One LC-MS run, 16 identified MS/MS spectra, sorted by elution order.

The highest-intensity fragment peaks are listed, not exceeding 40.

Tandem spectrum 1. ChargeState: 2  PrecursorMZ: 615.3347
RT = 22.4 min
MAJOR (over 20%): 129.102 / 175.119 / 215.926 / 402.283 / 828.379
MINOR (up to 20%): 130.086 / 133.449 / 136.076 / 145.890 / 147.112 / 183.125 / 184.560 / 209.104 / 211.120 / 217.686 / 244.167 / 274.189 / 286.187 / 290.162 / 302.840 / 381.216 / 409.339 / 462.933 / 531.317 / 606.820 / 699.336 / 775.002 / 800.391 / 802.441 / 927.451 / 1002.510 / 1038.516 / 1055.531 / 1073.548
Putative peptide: RAAEAAEEVKR (prob. 0.99)
Precursor mass error: +2.0 ppm
Bond coverage: 7 of 10
Residues the ladder does not order: A3-E4, A5-E7
Fragment assignments:
175.12: y1
828.38: b8
402.28: y3
1055.53: b10
927.45: b9
286.19: y2-NH3
699.34: b7
802.44: y7
1002.51: y9
531.32: y4
1073.55: y10
606.82: precursor-NH3 2+
1038.52: b10-NH3
211.12: b2-NH3

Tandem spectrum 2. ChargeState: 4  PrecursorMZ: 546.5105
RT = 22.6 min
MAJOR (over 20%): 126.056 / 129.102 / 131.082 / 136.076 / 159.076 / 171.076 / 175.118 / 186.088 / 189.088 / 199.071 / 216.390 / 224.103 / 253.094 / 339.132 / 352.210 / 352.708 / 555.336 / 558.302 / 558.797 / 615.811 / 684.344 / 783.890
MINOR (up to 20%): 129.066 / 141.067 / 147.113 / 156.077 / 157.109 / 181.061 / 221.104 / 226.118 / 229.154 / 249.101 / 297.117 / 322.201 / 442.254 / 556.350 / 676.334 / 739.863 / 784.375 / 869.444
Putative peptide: ESANQSAQHDTQNEALQRR (prob. 0.90)
Precursor mass error: +0.8 ppm
Bond coverage: 6 of 18
Residues the ladder does not order: E1-S6, A7-Q8, T11-E14, A15-R18
Fragment assignments:
175.12: y1
199.07: b2-H2O
615.81: y10 2+
558.30: y9 2+
189.09: a2
555.34: y4-NH3
684.34: y11 2+
783.89: y13 2+
739.86: y12-NH3 2+
442.25: y3-NH3
869.44: y7-NH3
157.11: y1-H2O
322.20: y5 2+

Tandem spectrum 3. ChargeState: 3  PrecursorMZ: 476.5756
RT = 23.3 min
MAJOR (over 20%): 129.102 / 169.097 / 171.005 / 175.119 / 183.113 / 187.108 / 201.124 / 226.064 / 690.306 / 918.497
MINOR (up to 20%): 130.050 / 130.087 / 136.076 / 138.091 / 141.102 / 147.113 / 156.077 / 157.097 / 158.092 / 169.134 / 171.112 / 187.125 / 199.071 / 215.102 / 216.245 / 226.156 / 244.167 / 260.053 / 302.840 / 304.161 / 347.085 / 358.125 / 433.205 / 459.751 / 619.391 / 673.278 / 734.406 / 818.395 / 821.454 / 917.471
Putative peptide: EVNPAVKQEEER (prob. 0.99)
Precursor mass error: -0.2 ppm
Bond coverage: 6 of 11
Residues the ladder does not order: E1-A5, Q8-E9
Fragment assignments:
175.12: y1
201.12: a2
690.31: y5
818.40: y6
304.16: y2
158.09: y1-NH3
917.47: y7
433.21: y3
673.28: y5-NH3

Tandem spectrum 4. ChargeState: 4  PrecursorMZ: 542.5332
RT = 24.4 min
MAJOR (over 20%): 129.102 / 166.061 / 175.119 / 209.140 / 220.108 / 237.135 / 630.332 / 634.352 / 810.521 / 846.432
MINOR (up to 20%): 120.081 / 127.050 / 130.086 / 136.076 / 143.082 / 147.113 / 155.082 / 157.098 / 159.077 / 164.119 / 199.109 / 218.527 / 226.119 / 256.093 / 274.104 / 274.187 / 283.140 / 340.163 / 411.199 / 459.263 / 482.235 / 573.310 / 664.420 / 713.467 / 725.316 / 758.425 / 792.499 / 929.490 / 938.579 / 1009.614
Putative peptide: AATGGAADQAADSAAGAPPKVNKK (prob. 0.90)
Precursor mass error: +0.4 ppm
Bond coverage: 6 of 23
Residues the ladder does not order: T3-A14, G16-A17, P19-K23
Fragment assignments:
129.10: y1-H2O
810.52: y7
226.12: b3-H2O
713.47: y6
147.11: y1
283.14: b4-H2O
143.08: b2
938.58: y9
340.16: b5-H2O
130.09: y1-NH3
482.24: b7-H2O
411.20: b6-H2O
1009.61: y10
725.32: b9-H2O

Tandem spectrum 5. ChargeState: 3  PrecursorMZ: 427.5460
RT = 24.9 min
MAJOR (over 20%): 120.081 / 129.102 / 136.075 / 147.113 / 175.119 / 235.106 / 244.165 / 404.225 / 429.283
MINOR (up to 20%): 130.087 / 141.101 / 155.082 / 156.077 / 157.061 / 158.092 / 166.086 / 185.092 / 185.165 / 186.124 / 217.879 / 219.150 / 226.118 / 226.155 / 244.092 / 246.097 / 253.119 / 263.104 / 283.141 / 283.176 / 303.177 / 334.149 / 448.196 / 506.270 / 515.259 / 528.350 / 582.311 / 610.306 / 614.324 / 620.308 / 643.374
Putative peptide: GKDFVNSETGAR (prob. 0.90)
Precursor mass error: +0.4 ppm
Bond coverage: 4 of 11
Residues the ladder does not order: G1-K2, D3-E8, G10-A11
Fragment assignments:
120.08: imm. F
404.23: y4
175.12: y1
303.18: y3
158.09: y1-NH3
186.12: b2
283.14: b3-H2O
515.26: y5-H2O

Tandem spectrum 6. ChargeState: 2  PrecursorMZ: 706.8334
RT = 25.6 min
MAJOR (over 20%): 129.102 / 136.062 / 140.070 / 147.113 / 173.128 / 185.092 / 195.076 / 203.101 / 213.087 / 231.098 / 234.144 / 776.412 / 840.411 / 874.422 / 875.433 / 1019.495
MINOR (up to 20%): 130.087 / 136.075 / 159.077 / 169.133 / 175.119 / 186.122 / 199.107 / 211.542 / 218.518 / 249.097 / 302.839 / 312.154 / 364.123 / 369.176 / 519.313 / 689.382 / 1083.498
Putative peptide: ETVGGESSM(ox)TALSK (prob. 0.90)
Precursor mass error: +1.5 ppm
Bond coverage: 6 of 13
Residues the ladder does not order: E1-T2, G4-E6, S7-M9, T10-L12
Fragment assignments:
129.10: y1-H2O
213.09: b2-H2O
1019.50: y11-CH4SO
234.14: y2
840.41: y8
231.10: b2
147.11: y1
776.41: y8-CH4SO
203.10: a2
519.31: y5
1083.50: y11
312.15: b3-H2O
689.38: y7-CH4SO
369.18: b4-H2O
130.09: y1-NH3

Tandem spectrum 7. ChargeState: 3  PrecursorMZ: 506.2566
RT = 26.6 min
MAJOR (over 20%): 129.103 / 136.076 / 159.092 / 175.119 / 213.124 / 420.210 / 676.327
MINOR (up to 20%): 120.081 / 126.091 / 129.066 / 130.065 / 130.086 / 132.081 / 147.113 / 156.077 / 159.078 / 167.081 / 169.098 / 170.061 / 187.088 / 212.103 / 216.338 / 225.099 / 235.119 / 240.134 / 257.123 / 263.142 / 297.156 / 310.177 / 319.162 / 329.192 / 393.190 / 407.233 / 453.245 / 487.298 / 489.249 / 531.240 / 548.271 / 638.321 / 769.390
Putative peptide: KQVNQGWGAQTGDK (prob. 0.90)
Precursor mass error: +3.3 ppm
Bond coverage: 5 of 13
Residues the ladder does not order: K1-W7, G8-A9, G12-D13
Fragment assignments:
129.10: y1-H2O
159.09: imm. W
676.33: y7
420.21: y4
147.11: y1
319.16: y3
130.09: y1-NH3
453.25: b4-NH3
531.24: y5-NH3
638.32: b6-NH3
548.27: y5
240.13: b2-NH3
257.12: internal GAQ

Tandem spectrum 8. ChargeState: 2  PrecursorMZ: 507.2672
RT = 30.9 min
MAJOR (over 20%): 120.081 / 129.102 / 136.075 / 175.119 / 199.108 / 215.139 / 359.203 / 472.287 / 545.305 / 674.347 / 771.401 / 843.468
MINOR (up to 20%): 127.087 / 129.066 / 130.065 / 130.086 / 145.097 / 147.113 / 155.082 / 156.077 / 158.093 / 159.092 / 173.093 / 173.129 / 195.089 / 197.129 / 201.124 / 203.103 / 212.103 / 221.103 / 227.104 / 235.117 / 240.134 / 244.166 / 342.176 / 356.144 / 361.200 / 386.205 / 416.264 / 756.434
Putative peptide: EIPEEVAAR (prob. 0.99)
Precursor mass error: +0.9 ppm
Bond coverage: 5 of 8
Residues the ladder does not order: E1-I2, V6-A8
Fragment assignments:
175.12: y1
674.35: y6
771.40: y7
215.14: a2
545.31: y5
416.26: y4
158.09: y1-NH3
386.21: y7 2+
356.14: internal PEE

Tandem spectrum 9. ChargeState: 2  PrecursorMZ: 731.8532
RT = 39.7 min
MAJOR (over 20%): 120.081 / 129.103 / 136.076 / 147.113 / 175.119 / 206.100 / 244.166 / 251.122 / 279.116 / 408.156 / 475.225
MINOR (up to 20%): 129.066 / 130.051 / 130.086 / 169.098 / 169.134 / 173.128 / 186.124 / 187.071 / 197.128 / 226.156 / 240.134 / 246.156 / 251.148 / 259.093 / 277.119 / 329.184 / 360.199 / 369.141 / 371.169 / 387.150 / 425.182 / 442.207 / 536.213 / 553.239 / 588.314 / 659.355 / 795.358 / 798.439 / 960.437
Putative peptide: MFEEQANQQIPK (prob. 0.90)
Precursor mass error: -0.3 ppm
Bond coverage: 5 of 11
Residues the ladder does not order: M1-F2, E4-Q5, A6-I10
Fragment assignments:
129.10: y1-H2O
251.12: a2
244.17: y2
120.08: imm. F
147.11: y1
279.12: b2
408.16: b3
371.17: internal NQQ
442.21: internal QANQ
369.14: internal EEQ-H2O
130.09: y1-NH3
226.16: y2-H2O
387.15: internal EEQ
798.44: y7

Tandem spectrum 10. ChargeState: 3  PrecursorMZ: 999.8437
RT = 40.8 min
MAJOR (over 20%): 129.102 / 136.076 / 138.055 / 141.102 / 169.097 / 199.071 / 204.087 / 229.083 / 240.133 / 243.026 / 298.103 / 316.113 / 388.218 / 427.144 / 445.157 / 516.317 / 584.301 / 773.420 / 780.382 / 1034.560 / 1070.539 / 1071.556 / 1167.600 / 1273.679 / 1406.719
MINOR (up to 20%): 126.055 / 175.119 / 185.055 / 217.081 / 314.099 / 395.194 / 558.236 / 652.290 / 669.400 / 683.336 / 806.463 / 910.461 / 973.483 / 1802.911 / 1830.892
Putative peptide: (ac)-ADSELPVRPKPEETPAAPPAEGAEKGPSK (prob. 0.90)
Precursor mass error: +0.1 ppm
Bond coverage: 12 of 28
Residues the ladder does not order: A1-D2, P6-R8, P9-T14, P15-A17, A20-E21, G22-E24, G26-K29
Fragment assignments:
1167.60: y12
427.14: b4-H2O
584.30: y12 2+
298.10: b3-H2O
445.16: b4
1070.54: y11
129.10: y1-H2O
388.22: y4
169.10: internal PA
316.11: b3
199.07: internal SE-H2O
240.13: internal PAA
516.32: y5
229.08: b2
773.42: y8
1406.72: y15
141.10: internal PA-CO
910.46: b8
217.08: internal SE
1830.89: b17
558.24: b5
1802.91: a17
973.48: y10
395.19: internal PPAE

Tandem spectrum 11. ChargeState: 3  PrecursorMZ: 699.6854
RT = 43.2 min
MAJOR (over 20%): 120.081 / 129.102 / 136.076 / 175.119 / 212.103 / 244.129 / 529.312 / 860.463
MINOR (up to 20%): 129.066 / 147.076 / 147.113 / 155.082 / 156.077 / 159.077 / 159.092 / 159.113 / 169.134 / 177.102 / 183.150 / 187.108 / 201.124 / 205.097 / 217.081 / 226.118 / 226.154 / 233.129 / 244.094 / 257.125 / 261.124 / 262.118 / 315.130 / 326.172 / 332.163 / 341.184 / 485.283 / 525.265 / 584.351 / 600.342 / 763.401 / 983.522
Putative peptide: QQPLDAQAADQAPYAPVSAR (prob. 0.90)
Precursor mass error: +2.7 ppm
Bond coverage: 6 of 19
Residues the ladder does not order: P3-A12, P16-A19
Fragment assignments:
860.46: y8
136.08: imm. Y
529.31: y5
175.12: y1
763.40: y7
600.34: y6
326.17: internal PLD
332.16: internal APY
525.27: internal PLDAQ
257.13: b2
315.13: internal DAQ

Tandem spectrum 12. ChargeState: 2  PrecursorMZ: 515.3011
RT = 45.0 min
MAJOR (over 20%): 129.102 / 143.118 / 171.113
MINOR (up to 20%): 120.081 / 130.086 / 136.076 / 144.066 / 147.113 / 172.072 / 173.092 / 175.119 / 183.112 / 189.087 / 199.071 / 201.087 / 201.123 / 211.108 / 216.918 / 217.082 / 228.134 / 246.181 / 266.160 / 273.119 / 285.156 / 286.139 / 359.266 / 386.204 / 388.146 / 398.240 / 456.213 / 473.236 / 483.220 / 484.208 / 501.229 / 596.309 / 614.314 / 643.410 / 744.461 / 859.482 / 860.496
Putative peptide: GLDTGNLIVK (prob. 0.99)
Precursor mass error: +1.0 ppm
Bond coverage: 6 of 9
Residues the ladder does not order: G1-L2, G5-L7
Fragment assignments:
143.12: a2
171.11: b2
129.10: y1-H2O
147.11: y1
285.16: internal GNL
246.18: y2
388.15: internal DTGN
273.12: internal TGN
130.09: y1-NH3
859.48: y8
386.20: internal TGNL
359.27: y3
744.46: y7
217.08: internal DT
189.09: internal DT-CO
643.41: y6
398.24: internal GNLI
172.07: internal GN
199.07: internal DT-H2O
286.14: b3
228.13: internal NL

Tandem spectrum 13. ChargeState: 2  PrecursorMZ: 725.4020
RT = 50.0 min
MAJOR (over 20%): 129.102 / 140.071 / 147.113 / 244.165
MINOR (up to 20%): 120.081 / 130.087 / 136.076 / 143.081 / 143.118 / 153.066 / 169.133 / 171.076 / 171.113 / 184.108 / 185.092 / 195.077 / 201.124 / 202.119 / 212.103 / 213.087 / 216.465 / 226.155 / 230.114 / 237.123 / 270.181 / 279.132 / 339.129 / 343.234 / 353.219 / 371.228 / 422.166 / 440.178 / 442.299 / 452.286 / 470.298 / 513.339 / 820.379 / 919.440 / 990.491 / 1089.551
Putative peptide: QTGSTYSLVAVVPK (prob. 0.90)
Precursor mass error: +1.3 ppm
Bond coverage: 6 of 13
Residues the ladder does not order: Q1-T2, G3-V9
Fragment assignments:
244.17: y2
129.10: y1-H2O
147.11: y1
343.23: y3
990.49: b10-H2O
226.16: y2-H2O
136.08: imm. Y
371.23: internal SLVA
130.09: y1-NH3
213.09: b2-NH3
820.38: b8-H2O
230.11: b2
1089.55: b11-H2O
442.30: y4
270.18: internal VAV
171.11: internal VA
513.34: y5
212.10: b2-H2O
201.12: internal SL
143.12: internal VA-CO
202.12: a2

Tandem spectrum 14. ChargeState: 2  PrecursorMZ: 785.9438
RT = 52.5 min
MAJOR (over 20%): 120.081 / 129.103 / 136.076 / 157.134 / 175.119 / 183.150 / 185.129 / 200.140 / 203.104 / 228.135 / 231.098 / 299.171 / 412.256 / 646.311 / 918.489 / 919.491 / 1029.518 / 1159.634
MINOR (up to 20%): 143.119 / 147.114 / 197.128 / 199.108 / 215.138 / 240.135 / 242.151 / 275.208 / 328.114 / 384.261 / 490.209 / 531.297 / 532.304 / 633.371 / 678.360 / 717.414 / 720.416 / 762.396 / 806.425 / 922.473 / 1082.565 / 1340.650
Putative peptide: AINILQGVTEQEKK (prob. 0.99)
Precursor mass error: +0.3 ppm
Bond coverage: 8 of 13
Residues the ladder does not order: A1-I2, L5-Q6, G7-V8, T9-E10, Q11-E12
Fragment assignments:
299.17: b3
129.10: y1-H2O
157.13: a2
412.26: b4
185.13: b2
919.49: y8 isotope
918.49: y8
1029.52: y9-NH3
1159.63: y10
532.30: y4
762.40: y6
147.11: y1
384.26: a4
275.21: y2

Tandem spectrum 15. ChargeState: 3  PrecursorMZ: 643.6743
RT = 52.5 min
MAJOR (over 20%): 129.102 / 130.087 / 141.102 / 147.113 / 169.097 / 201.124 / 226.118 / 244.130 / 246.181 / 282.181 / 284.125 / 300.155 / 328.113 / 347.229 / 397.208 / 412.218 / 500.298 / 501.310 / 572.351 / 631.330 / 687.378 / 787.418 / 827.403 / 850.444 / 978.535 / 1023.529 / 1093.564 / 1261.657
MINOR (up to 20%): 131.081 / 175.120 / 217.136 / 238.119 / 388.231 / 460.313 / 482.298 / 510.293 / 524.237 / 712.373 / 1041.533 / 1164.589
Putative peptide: ASPALDIPADKYDALVNR (prob. 0.99)
Precursor mass error: +0.4 ppm
Bond coverage: 10 of 17
Residues the ladder does not order: A1-I7, V16-N17
Fragment assignments:
397.21: internal PALD
850.44: y7
572.35: y5
687.38: y6
300.16: internal ALD
1261.66: y11
631.33: y11 2+
284.13: internal PAD
978.54: y8
501.31: y4
412.22: internal PADK
282.18: internal PAL
1093.56: y9
388.23: y3
175.12: y1
238.12: b3-H2O
131.08: a2
510.29: internal PALDI
1164.59: y10

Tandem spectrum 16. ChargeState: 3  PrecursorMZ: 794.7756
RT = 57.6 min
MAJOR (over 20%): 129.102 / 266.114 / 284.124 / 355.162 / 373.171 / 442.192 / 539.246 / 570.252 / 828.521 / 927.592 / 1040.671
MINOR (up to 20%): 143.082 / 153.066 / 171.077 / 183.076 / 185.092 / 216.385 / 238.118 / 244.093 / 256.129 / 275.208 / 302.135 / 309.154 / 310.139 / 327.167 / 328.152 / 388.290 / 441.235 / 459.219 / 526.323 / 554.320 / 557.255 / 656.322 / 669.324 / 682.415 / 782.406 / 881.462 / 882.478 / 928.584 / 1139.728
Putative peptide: (ac)-ASTATTVPTQDQVLVPETLLKK (prob. 0.90)
Precursor mass error: -0.2 ppm
Bond coverage: 8 of 21
Residues the ladder does not order: A1-T3, T5-Q12, P16-L19
Fragment assignments:
828.52: y7
284.12: b3-H2O
355.16: b4-H2O
442.19: internal PTQD
1040.67: y9
129.10: y1-H2O
927.59: y8
373.17: b4
570.25: internal PTQDQ
309.15: internal PTQ-H2O
669.32: internal PTQDQV
441.24: internal PETL
328.15: internal PET
327.17: internal PTQ
554.32: internal PETLL
557.26: b6-H2O
244.09: internal QD
302.14: b3
388.29: y3
275.21: y2
183.08: b2-H2O
656.32: b7-H2O
1139.73: y10
310.14: internal PET-H2O
682.42: internal PETLLK

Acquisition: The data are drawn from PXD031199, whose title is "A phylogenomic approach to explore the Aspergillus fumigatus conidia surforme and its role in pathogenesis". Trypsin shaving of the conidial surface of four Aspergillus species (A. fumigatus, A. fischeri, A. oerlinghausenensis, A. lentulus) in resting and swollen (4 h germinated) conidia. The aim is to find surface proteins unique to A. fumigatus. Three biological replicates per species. Conditions of this sample: material: conidial surface peptides (trypsin shaving); medium: potato dextrose agar. Digestion protease: trypsin. The instrument was Q Exactive HF.